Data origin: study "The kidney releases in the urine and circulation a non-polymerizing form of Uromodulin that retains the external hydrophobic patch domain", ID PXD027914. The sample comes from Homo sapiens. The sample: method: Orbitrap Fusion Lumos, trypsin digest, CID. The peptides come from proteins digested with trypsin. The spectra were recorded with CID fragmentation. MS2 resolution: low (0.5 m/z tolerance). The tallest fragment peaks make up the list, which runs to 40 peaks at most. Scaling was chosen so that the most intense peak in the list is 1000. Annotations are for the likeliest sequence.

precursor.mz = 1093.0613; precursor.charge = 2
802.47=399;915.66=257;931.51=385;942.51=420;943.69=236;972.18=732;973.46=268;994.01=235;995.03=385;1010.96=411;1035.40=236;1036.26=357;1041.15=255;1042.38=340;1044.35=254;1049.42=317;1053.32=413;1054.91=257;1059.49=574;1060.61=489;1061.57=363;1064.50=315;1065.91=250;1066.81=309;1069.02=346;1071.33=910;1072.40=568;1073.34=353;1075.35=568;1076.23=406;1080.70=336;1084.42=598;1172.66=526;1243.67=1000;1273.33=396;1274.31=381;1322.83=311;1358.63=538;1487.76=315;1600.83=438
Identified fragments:
mz,ion
802.47,y7
915.66,y16++
931.51,y8
942.51,b8
943.69,b8 isotope
972.18,y17++
1036.26,y18++
1059.49,y9
1060.61,y9 isotope
1084.42,precursor-H2O++
1172.66,y10
1243.67,y11
1358.63,y12
1487.76,y13
1600.83,y14
Proposed peptide: NKLNDLEDALQQ[+0.9840]AKEDLAR, probable / NKLNDLEDALQ[+0.9840]QAKEDLAR, unlikely
The fragments leave the site open.
Monoisotopic mass: 2184.1022 Da
Error: +2.7 ppm
Share of listed intensity explained: 44%
Bonds covered: 11 of 18
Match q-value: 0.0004
Order taken from the database: N4-D5, A13-R19